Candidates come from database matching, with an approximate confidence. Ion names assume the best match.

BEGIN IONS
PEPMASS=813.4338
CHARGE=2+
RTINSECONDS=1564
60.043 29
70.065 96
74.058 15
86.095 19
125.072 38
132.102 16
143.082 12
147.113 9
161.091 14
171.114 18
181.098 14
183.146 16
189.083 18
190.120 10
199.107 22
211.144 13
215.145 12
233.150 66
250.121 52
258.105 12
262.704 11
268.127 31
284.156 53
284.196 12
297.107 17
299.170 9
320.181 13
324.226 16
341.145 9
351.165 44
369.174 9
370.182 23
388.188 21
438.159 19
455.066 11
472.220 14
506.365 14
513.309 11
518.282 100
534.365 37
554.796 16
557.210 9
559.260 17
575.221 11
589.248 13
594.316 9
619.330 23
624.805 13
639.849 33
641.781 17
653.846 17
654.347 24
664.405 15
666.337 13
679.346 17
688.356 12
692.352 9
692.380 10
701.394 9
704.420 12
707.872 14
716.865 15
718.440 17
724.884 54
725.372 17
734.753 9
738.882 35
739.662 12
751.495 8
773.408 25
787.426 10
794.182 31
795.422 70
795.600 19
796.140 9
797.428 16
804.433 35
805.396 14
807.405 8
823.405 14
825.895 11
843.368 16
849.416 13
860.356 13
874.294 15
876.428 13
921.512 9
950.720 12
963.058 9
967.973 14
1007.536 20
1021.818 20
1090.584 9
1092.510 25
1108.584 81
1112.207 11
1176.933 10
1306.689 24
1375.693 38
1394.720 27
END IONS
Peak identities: y1 +L 132.102; y2 +T 233.150; y3 +S 320.181; y5 +PT 518.282; y6 +T 619.330; y11 1092.510; b2 +LP 211.144; b3 +L 324.226; b5 +PL 534.365; b7 +PS 718.440; b10 +SSD 1007.536; b11 +T 1108.584; b13 +PT 1306.689; b11-H2O 1090.584; b14-H2O 1375.693; a2 183.146; precursor-H2O++ 804.433; Imm-P 70.065; Imm-L/I 86.095
Putative IDs: {"LPLPLPSSSDTPTSTL": "99%"}
Calculated mass: 1624.8560 Da
Mass error: -1.8 ppm
Share of listed intensity explained: 32%
Precursor neutral mass: 1624.853 Da
Termini: one end was not made by the enzyme
Order not fixed by the main ion series: L1-P2, P4-L5, P6-S7, S8-D10, P12-T13

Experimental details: Enzyme: trypsin. These are CID spectra.